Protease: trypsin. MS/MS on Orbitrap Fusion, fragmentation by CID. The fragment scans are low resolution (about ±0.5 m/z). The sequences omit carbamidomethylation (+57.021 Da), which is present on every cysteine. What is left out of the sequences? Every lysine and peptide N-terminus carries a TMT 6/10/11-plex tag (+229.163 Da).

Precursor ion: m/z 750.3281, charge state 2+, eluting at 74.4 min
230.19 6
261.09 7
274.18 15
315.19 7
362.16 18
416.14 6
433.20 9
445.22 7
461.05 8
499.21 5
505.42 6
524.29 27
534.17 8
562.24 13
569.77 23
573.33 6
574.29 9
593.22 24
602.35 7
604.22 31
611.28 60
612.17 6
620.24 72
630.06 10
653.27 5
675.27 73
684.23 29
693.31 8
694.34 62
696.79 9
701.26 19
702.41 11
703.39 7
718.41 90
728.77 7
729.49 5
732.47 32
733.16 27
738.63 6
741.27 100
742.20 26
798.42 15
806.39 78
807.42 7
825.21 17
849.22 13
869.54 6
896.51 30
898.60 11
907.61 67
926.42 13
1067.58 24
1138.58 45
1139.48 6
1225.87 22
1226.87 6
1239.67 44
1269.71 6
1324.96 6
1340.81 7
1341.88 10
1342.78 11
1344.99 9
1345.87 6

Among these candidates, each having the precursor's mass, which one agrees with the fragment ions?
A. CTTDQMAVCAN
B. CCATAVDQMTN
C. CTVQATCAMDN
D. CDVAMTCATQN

The answer is D.

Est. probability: 0.99
Identified fragments:
  741.27 parent-H2O^2
  806.39 b5
  675.27 b4
  907.61 b6
  694.34 y6
  1138.58 b8
  1239.67 b9
  604.22 b3
  896.51 y8
  1067.58 b7
  593.22 y5
  362.16 y3 or a1
  825.21 y7
  433.20 y4
  261.09 y2
  416.14 y4-NH3
  505.42 b2
  1139.48 b8 13C